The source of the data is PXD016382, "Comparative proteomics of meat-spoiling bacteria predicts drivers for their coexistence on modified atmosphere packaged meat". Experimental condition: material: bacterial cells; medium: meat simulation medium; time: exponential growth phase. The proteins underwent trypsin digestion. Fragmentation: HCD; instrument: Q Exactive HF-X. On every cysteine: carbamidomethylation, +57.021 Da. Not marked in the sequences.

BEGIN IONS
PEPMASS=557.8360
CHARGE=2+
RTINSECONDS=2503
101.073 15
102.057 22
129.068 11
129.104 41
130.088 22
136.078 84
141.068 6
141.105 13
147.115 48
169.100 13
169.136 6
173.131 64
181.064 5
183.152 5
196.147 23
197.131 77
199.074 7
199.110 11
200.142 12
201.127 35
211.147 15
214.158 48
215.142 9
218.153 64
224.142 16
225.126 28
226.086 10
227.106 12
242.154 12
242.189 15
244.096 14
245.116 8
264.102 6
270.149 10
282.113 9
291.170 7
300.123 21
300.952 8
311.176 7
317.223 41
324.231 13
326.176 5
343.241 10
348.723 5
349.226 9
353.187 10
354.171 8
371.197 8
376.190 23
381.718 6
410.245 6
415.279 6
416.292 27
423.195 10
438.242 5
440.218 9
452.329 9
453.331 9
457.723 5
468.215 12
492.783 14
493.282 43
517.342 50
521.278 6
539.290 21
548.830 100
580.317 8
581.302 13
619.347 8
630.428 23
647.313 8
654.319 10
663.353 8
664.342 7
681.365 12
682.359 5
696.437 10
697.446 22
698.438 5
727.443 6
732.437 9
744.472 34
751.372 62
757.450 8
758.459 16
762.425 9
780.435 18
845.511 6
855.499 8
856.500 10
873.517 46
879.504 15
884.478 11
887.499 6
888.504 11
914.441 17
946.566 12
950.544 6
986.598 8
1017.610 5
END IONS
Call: QLENLTVVAK, very high
Mass error: +16.2 ppm; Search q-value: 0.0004; Residues the ladder does not order: none
Explained peaks: 101.073 a1, 102.057 imm(E), 129.104 y1-H2O, 130.088 y1-NH3, 147.115 y1, 197.131 internal LT-H2O, 200.142 y2-H2O, 201.127 y2-NH3, 214.158 a2, 215.142 internal LT, 218.153 y2, 224.142 b2-H2O, 225.126 b2-NH3, 226.086 internal EN-H2O, 242.154 b2, 244.096 internal EN, 317.223 y3, 353.187 b3-H2O, 354.171 b3-NH3, 371.197 b3, 416.292 y4, 468.215 b4-NH3, 517.342 y5, 548.830 precursor-H2O++, 580.317 b5-H2O, 581.302 b5-NH3, 630.428 y6, 681.365 b6-H2O, 727.443 y7-NH3, 744.472 y7, 780.435 b7-H2O, 855.499 y8-H2O, 873.517 y8, 879.504 b8-H2O, 950.544 b9-H2O, 986.598 y9